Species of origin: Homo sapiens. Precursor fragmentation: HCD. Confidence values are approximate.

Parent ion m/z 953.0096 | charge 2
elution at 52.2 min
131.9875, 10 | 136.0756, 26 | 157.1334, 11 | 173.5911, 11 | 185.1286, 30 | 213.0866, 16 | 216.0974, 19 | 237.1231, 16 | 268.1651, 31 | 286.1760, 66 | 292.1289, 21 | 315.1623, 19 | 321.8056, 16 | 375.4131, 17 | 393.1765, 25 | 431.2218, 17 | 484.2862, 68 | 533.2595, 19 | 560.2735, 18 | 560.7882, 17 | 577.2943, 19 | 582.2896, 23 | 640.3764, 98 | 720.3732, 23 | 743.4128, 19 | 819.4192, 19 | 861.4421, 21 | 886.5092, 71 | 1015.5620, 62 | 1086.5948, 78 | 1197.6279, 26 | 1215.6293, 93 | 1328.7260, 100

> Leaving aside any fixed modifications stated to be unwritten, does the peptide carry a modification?
No, none to report.

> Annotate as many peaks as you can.
136.0756 -> imm(Y) | 157.1334 -> a2 | 185.1286 -> b2 | 268.1651 -> b3-H2O | 286.1760 -> b3 | 292.1289 -> internal YQ | 393.1765 -> internal TYQ | 431.2218 -> b4-H2O | 484.2862 -> y4 | 560.2735 -> b5-NH3 | 577.2943 -> b5 | 640.3764 -> y6 | 720.3732 -> y13-NH3²⁺ | 819.4192 -> b7 | 886.5092 -> y8 | 1015.5620 -> y9 | 1086.5948 -> y10 | 1197.6279 -> y11-H2O | 1215.6293 -> y11 | 1328.7260 -> y12

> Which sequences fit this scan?
1) ALTYQLEAEFVGVSHLK	99%